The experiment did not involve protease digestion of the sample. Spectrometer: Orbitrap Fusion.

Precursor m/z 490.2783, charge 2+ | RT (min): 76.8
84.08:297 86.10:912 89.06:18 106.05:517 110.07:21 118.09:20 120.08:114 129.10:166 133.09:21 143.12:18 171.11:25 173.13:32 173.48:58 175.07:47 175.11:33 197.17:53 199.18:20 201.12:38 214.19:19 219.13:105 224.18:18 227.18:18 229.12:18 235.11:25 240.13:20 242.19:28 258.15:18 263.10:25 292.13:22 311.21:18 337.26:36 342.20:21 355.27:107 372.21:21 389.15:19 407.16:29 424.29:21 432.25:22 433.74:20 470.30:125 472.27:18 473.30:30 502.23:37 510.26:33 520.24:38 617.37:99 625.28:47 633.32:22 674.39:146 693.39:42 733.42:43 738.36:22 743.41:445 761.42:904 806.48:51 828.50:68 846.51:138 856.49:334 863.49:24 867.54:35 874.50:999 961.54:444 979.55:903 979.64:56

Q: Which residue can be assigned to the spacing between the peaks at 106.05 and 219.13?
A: For a gap of 113.08, the match is leucine or isoleucine (L/I), with residue mass 113.08.

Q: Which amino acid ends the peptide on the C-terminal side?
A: Serine, symbol S.

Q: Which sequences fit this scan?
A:
  KLLDFGSLS, 99%

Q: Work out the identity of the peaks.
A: 84.08 is imm. K-NH3; 86.10 is imm. L/I; 106.05 is y1; 120.08 is imm. F; 199.18 is int. LL-CO; 201.12 is y2-H2O; 214.19 is a2; 219.13 is y2; 224.18 is b2-H2O; 227.18 is int. LL; 229.12 is int. LD; 235.11 is int. DF-CO; 240.13 is int. GSL-H2O; 242.19 is b2; 258.15 is int. GSL; 263.10 is int. DF; 292.13 is int. FGS; 337.26 is b3-H2O; 342.20 is int. LLD; 355.27 is b3; 372.21 is b7-H2O^2; 407.16 is int. DFGS; 470.30 is b4; 510.26 is y5; 617.37 is b5; 625.28 is y6; 674.39 is b6; 733.42 is a7; 738.36 is y7; 743.41 is b7-H2O; 761.42 is b7; 846.51 is a8; 856.49 is b8-H2O; 874.50 is b8; 979.55 is precursor

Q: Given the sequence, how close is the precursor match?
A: Error +3.5 ppm vs. calculated m/z 490.2766.